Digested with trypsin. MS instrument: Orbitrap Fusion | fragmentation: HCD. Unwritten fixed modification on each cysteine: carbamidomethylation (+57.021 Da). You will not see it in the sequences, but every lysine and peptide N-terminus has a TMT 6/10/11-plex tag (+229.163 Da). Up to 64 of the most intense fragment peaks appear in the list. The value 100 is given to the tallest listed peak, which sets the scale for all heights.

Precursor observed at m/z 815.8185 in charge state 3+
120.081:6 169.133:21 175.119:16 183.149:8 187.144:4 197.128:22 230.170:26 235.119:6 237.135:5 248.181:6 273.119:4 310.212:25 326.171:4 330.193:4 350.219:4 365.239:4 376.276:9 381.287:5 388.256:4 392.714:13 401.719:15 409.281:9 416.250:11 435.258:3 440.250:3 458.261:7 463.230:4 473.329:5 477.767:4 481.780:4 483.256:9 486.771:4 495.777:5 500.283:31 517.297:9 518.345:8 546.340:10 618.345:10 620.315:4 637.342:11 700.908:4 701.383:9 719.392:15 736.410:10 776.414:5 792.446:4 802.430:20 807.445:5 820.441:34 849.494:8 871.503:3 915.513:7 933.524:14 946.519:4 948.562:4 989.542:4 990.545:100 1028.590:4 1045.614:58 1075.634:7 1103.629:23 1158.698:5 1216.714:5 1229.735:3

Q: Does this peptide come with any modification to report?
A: No, none.

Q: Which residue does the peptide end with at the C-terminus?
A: Arginine, written R.

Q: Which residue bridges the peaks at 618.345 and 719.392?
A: For a gap of 101.047, the match is threonine (T), with residue mass 101.048.

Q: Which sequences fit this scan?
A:
1) WTTTTLGLLAIPVIVHPIDR	99%

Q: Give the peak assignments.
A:
* 990.545 = b7
* 1045.614 = y9
* 820.441 = b5
* 500.283 = y4
* 230.170 = cleaved tag
* 310.212 = int. IPV
* 1103.629 = b8
* 197.128 = int. PV
* 169.133 = int. PV-CO
* 802.430 = b5-H2O
* 175.119 = y1
* 719.392 = b4
* 933.524 = b6
* 637.342 = y5
* 416.250 = b1
* 546.340 = int. PVIVH
* 618.345 = b3
* 736.410 = y6
* 409.281 = int. PVIV
* 483.256 = y4-NH3
* 517.297 = b2
* 701.383 = b4-H2O
* 849.494 = y7
* 1075.634 = a8
* 915.513 = b6-H2O
* 235.119 = int. HP
* 1158.698 = y10
* 1216.714 = b9
* 237.135 = int. VH
* 350.219 = int. IVH
* 948.562 = y8
* 792.446 = a5
* 326.171 = int. PID
* 463.230 = int. HPID
* 620.315 = y5-NH3
* 1028.590 = y9-NH3
* 388.256 = a1
* 273.119 = y2-NH3
* 1229.735 = y11

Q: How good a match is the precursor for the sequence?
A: Calc. m/z 815.8192, error -0.9 ppm.

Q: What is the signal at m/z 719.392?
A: The m/z 719.392 peak is b4, meaning the first 4 residues (WTTT), charge 1+.

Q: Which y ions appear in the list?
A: y1, y4, y5, y6, y7, y8, y9, y10 and y11.